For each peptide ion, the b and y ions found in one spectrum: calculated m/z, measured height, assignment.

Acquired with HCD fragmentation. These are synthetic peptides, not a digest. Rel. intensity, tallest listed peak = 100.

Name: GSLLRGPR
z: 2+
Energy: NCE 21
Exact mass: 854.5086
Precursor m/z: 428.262
MZ  RelativeIntensity %  annotation
145.061  16.9  b2
175.119  41.5  y1
243.151  10.2  y4(2+)
258.145  46.9  b3
272.172  18.9  y2
299.693  16.5  y5(2+)
329.193  100.0  y3
356.235  18.5  y6(2+)
371.229  17.5  b4
485.294  13.0  y4
527.330  74.4  b5
584.352  13.5  b6
681.404  31.3  b7
//

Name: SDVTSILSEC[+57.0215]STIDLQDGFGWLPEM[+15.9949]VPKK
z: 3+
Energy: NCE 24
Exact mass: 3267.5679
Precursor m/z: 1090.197
MZ  RelativeIntensity %  annotation
147.113  21.6  y1
372.261  43.8  y3
403.182  47.5  b4
603.298  60.3  b6
716.383  69.2  b7
803.415  37.6  b8
844.460  67.6  y7
1045.535  39.5  y18(2+)
1169.066  49.1  y20(2+)
1233.588  45.4  y21(2+)
1277.104  100.0  y22(2+)
1333.646  91.8  y23(2+)
1390.188  42.9  y24(2+)
//

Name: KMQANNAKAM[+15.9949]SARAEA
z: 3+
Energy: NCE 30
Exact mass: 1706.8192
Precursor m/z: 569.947
MZ  RelativeIntensity %  annotation
260.143  5.1  b2
344.166  5.3  b6(2+)
376.174  4.4  y7(2+)
388.201  9.0  b3
411.692  5.4  y8(2+)
446.236  4.1  y4
475.740  10.3  y9(2+)
479.250  13.8  b9(2+)
511.258  6.1  y10(2+)
517.273  4.9  y5
552.768  4.2  b10(2+)
568.280  5.3  y11(2+)
604.305  26.4  y6
625.301  16.0  y12(2+)
660.820  32.5  y13(2+)
724.849  69.5  y14(2+)
751.340  27.0  y7
758.361  82.9  b7
790.369  100.0  y15(2+)
822.377  50.7  y8
886.456  13.4  b8
950.472  11.2  y9
//